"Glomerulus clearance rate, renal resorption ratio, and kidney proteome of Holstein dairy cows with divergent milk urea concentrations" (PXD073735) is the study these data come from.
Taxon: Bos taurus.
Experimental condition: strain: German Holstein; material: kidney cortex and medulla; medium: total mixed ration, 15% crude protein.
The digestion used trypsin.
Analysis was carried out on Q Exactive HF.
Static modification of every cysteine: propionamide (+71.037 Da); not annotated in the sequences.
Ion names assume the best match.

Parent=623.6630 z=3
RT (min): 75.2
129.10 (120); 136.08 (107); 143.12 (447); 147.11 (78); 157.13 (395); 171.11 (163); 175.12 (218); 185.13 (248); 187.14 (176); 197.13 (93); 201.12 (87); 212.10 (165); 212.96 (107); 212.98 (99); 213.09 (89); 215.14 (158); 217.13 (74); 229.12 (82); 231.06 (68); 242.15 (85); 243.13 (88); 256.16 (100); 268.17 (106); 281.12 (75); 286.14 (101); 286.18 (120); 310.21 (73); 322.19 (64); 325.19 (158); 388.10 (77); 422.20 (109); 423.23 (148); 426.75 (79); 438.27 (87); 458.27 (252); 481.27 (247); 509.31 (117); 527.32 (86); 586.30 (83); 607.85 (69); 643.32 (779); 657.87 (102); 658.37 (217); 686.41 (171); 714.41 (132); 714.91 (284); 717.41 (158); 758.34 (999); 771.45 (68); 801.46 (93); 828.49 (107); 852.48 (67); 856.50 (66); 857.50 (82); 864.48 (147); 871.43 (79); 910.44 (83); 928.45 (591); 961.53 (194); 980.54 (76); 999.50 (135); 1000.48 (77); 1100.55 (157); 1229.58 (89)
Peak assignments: y1+ (175.12) | y2+ (322.19) | y3+ (423.23) | y4+ (586.30) | y5+ (643.32) | y6+ (758.34) | y7+ (871.43) | y8+ (928.45) | y9+ (999.50) | y10+ (1100.55) | y11+ (1229.58) | b2+ (185.13) | b3+ (286.18) | b6+ (527.32) | y8-H2O+ (910.44) | b3-H2O+ (268.17) | b5-H2O+ (438.27) | b6-H2O+ (509.31) | b9-H2O+ (852.48) | b11-H2O+ (980.54) | a2+ (157.13) | internal TL-CO (187.14) | internal TL-H2O (197.13) | internal ID-CO (201.12) | internal TL (215.14) | internal ID (229.12) | internal LGA (242.15) | internal LE (243.13) | immonium Y (136.08)
Best hit: LATLGALETAGIDGYTFR
Certainty: 99%
Alternatives: none
Modified residues: none | Formula: C84H133N21O27 | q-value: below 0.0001 | Taxon: Bos taurus | Neutral mass: 1867.967 Da | Residues whose order the peaks leave open: L1-A2, L4-A6
Looks chimeric with: GIDPFSLDALAK [z=2] - y1+ (147.11) | b2+ (171.11) | b3+ (286.14) | y7+ (717.41) | y8+ (864.48) | y9+ (961.53)